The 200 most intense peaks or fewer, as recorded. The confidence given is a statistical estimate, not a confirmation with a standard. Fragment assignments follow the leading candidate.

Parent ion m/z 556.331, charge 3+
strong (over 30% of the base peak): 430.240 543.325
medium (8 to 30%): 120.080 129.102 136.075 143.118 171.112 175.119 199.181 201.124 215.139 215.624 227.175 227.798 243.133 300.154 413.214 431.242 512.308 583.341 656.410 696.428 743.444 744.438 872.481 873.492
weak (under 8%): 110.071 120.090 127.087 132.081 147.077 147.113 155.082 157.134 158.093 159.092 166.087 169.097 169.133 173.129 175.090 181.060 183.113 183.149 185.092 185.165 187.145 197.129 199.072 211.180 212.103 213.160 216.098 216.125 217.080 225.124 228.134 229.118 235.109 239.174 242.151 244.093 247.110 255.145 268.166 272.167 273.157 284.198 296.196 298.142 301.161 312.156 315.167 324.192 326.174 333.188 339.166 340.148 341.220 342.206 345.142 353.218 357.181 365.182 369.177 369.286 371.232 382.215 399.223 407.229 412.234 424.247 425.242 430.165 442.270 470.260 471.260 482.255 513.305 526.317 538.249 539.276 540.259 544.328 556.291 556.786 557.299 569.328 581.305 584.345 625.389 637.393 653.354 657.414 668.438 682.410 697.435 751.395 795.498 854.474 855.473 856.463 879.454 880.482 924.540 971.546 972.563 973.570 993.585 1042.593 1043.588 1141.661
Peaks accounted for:
- y1 +R, 175.119
- y3 +SA, 333.188
- y4 +P, 430.240
- y4++, 215.624
- y5 +L, 543.325
- y5++, 272.167
- y6 +L, 656.410
- y7 +S, 743.444
- y8 +E, 872.481
- y9 +V, 971.546
- y10 +A, 1042.593
- y11 +V, 1141.661
- b2 +IL, 227.175
- b3 +G, 284.198
- b5 +IE, 526.317
- b6 +V, 625.389
- b7 +A, 696.428
- b8 +V, 795.498
- b9 +E, 924.540
- y1-NH3, 158.093
- y4-H2O, 412.234
- y4-NH3, 413.214
- y8-H2O, 854.474
- a2, 199.181
- a7, 668.438
- internal LG-CO, 143.118
- internal LG, 171.112
- internal SL-CO, 173.129
- internal SL-H2O, 183.113
- internal PS, 185.092
- internal ES-H2O, 199.072
- internal SL, 201.124
- internal IE-CO, 215.139
- internal ES, 217.080
- internal IE-H2O, 225.124
- internal EV, 229.118
- internal IE, 243.133
- internal GIE, 300.154
- internal GIEV, 399.223
- y4++ isotope, 216.125
- y4 isotope, 431.242
- y5 isotope, 544.328
- y6 isotope, 657.414
- b7 isotope, 697.435
- y8-H2O isotope, 855.473
- y8 isotope, 873.492
- y10 isotope, 1043.588
Possible sequences:
- ILGIEVAVESLLPSAR: secure
PTMs: none; Molecular formula: C75H131N19O23; Protein match: Junctional cadherin 5-associated protein (Jcad, Q5DTX6); Protein positions: 1071-1086; Order not fixed by the main ion series: I4-E5, S14-A15

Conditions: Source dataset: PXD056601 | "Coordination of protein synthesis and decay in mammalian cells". organism=Mus musculus. Peptides were produced with trypsin as the protease. Fragment spectra were generated by HCD and measured on Orbitrap Exploris 480.